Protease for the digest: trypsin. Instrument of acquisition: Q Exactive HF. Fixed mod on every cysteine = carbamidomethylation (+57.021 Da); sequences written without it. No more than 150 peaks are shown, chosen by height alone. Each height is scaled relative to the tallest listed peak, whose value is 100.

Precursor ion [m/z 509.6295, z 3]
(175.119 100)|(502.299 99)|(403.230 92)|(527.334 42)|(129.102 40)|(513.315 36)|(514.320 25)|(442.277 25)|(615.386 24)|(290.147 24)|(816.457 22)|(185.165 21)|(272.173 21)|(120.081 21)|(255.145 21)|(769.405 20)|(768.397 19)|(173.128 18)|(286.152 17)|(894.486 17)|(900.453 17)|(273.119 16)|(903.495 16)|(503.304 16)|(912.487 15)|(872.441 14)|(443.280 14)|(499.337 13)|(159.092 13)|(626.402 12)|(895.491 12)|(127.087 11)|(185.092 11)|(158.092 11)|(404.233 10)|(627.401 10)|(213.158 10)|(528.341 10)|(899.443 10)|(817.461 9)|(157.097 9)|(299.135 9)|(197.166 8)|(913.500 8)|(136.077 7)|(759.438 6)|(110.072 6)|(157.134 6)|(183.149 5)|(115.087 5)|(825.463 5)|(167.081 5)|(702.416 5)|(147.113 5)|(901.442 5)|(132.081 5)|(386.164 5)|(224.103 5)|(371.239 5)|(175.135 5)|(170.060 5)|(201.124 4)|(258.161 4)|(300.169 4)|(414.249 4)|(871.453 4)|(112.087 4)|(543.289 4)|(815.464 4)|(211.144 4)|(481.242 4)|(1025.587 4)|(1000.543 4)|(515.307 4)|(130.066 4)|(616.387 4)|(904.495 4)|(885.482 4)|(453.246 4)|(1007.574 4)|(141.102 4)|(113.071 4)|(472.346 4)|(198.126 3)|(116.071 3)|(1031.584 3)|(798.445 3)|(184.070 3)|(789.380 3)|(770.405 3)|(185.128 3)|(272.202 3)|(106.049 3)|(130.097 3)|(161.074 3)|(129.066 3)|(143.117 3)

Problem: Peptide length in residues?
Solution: 14 residues long.

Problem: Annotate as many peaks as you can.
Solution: [(175.119, "y1"), (290.147, "y2"), (403.230, "y3"), (502.299, "y4"), (615.386, "y5"), (702.416, "y6"), (759.438, "y7"), (816.457, "y8"), (903.495, "y9"), (1000.543, "y10"), (414.249, "b3"), (527.334, "b4"), (825.463, "b8"), (912.487, "b9"), (1025.587, "b10"), (158.092, "y1-NH3"), (273.119, "y2-NH3"), (798.445, "y8-H2O"), (885.482, "y9-H2O"), (211.144, "b2-NH3"), (894.486, "b9-H2O"), (1007.574, "b10-H2O"), (499.337, "a4"), (157.097, "int PS-CO"), (167.081, "int PS-H2O"), (173.128, "int SL-CO"), (185.092, "int PS"), (185.165, "int LV-CO"), (201.124, "int SL"), (213.158, "int LV"), (299.135, "int PSGG"), (300.169, "int WL"), (112.087, "immonium R-NH3"), (159.092, "immonium W"), (404.233, "y3+i"), (503.304, "y4+i"), (528.341, "b4+i"), (616.387, "y5+i"), (817.461, "y8+i"), (895.491, "b9-H2O+i"), (904.495, "y9+i")]

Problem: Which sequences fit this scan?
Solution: KVWLPSGGSLVIDR
Probability: 99%
Likely interfering peptide: GRELSPAGMLAAVPR (3+, m/z 508.95): y2 272.173, y3 371.239, y4 442.277, y5 513.315, b5 543.289, y6 626.402, b8 768.397, b9 899.443